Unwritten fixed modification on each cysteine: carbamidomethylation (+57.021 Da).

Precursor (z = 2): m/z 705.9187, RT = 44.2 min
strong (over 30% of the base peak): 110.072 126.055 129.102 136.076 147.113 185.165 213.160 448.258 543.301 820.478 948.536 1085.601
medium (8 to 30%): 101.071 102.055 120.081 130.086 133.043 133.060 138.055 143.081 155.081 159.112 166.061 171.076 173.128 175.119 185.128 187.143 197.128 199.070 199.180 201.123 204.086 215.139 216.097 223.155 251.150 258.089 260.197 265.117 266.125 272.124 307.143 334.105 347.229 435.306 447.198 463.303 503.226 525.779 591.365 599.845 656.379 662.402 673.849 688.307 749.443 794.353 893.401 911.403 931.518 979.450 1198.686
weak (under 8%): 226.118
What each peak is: 147.113 y1, 260.197 y2, 347.229 y3, 820.478 y8, 948.536 y9, 1085.601 y10, 543.301 y10(2+), 1198.686 y11, 599.845 y11(2+), 656.379 y12(2+), 213.160 b2, 463.303 b4, 591.365 b5, 662.402 b6, 129.102 y1-H2O, 130.086 y1-NH3, 931.518 y9-NH3, 185.165 a2, 435.306 a4, 173.128 int(SI-CO), 187.143 int(TL-CO), 197.128 int(TL-H2O), 201.123 int(SI), 215.139 int(TL), 223.155 int(IH-CO), 251.150 int(IH), 266.125 int(HQ), 101.071 imm Q, 110.072 imm H
Best candidate: VIIHQASTLTSIK (prob. 99%)
Modifications: none
Formula: C63H111N17O19
Calculated monoisotopic mass: 1409.8242 Da
Share of listed intensity explained: 64%
Bond coverage: 9 of 12
Organism: Giardia intestinalis
Precursor neutral mass: 1409.823 Da

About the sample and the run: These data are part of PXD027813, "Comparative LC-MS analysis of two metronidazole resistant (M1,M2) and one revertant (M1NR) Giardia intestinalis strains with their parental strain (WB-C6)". Source organism: Giardia lamblia ATCC 50803. Conditions of this sample: material: trophozoite cells; medium: TYI-S-33; strain: WB-C6; genotype: parental, metronidazole sensitive. Digested with trypsin. Data were collected with HCD fragmentation on Q Exactive Plus.